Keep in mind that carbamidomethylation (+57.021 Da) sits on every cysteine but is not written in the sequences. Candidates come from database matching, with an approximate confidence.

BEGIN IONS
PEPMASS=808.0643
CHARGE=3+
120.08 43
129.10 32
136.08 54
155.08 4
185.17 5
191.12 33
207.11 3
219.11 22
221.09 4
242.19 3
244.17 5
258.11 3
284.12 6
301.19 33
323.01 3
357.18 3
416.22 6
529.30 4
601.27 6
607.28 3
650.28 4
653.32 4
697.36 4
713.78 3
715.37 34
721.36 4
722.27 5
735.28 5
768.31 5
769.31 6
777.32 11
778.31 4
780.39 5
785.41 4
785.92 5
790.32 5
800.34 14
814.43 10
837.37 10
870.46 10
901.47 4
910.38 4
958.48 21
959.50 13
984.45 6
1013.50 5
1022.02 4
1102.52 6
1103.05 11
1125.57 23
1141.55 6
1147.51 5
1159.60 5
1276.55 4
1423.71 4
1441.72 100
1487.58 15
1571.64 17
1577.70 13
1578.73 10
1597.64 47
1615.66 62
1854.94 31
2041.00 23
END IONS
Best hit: FAYGEN(+0.98)GLKPGESLGSVGELDGPK, confident
Mods: deamidation on N6 | Calculated monoisotopic mass: 2421.1700 Da | Precursor error: +0.4 ppm | Intensity explained: 59% | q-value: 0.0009 | From protein: peptidylprolyl isomerase (LOC113494717, A0A7E5VKY5) | Position in protein: 140-163 | Taxon: Trichoplusia ni | Neutral mass: 2421.171 Da | Order taken from the database: F1-A2, G4-E5, G7-L8, P10-L14, G18-E19, P23-K24
Fragment ions:
y2: 244.17
y3: 301.19
y4: 416.22
y5: 529.30
y7: 715.37
y8: 814.43
y9: 901.47
y10: 958.48
y15: 1441.72
y15^2+: 721.36
y16^2+: 785.41
y18^2+: 870.46
y19: 1854.94
y21: 2041.00
y22^2+: 1102.52
b2: 219.11
y1-H2O: 129.10
y7-H2O: 697.36
y15-H2O: 1423.71
b7-H2O: 722.27
a2: 191.12
int PG: 155.08
int YG: 221.09
int LK: 242.19
int PGE: 284.12
imm F: 120.08
imm Y: 136.08

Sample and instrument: Organisms in this study: Spodoptera frugiperda and Trichoplusia ni. Experimental condition: strain: High Five; material: cells; extract: tryptic peptides, high pH reversed-phase prefractionated; method: MaxQuant Andromeda peak list, HCD FTMS. The proteins underwent trypsin digestion. Fragments with a clear isotope pattern were recalculated as singly charged ions.